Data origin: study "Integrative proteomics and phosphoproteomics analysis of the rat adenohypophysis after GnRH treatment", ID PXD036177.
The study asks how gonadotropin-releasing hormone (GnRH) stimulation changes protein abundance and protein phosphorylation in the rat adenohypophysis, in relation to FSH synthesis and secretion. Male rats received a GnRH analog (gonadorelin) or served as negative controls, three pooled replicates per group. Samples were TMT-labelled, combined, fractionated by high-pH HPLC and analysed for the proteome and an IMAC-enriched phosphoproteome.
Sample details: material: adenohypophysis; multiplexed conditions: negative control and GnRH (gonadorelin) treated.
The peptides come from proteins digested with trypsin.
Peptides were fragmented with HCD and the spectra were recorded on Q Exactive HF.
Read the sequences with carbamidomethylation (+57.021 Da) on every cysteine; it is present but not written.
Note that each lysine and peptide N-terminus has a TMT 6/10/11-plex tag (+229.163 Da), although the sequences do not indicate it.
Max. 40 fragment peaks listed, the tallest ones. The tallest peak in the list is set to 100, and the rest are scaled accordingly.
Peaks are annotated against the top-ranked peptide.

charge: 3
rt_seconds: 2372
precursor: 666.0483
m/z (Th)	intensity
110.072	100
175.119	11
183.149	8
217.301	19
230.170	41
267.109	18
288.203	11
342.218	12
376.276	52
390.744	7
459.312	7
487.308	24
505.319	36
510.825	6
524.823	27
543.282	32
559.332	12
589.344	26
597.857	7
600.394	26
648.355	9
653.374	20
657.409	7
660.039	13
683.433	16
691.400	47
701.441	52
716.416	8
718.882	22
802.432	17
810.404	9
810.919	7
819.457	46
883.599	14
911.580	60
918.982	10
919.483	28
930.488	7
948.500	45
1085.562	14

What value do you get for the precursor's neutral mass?
Mass (neutral) 1995.123 Da, computed as (m/z − 1.00728) × 3.

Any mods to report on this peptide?
None.

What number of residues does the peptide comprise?
Length: 13 residues.

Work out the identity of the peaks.
376.276 = y1 +K, 505.319 = y2 +E, 691.400 = y3 +W, 819.457 = y4 +Q, 948.500 = y5 +E, 1085.562 = y6 +H, 543.282 = y6++, 648.355 = y8++ +PI, 487.308 = b3 +SGI, 600.394 = b4 +I, 701.441 = b5 +T, 911.580 = b7 +PI, 524.823 = b8++ +H, 589.344 = b9++ +E, 653.374 = b10++ +Q, 802.432 = y4-NH3, 930.488 = y5-H2O, 683.433 = b5-H2O, 459.312 = a3, 660.039 = precursor-H2O+++, 267.109 = int HE, 110.072 = immonium H, 230.170 = tag ion

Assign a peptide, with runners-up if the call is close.
SGIITPIHEQWEK
Match confidence: 99%

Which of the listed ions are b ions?
b3, b4, b5, b7, b8, b9 and b10.

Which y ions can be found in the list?
y1, y2, y3, y4, y5, y6 and y8.

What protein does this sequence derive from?
Proteasome inhibitor PI31 subunit (Psmf1, Q5XIU5), residues 136 to 148 (other genes whose proteins hold it: 1).

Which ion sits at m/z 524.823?
Peak m/z 524.823 -> b8++: the first 8 residues (SGIITPIH), charge 2+.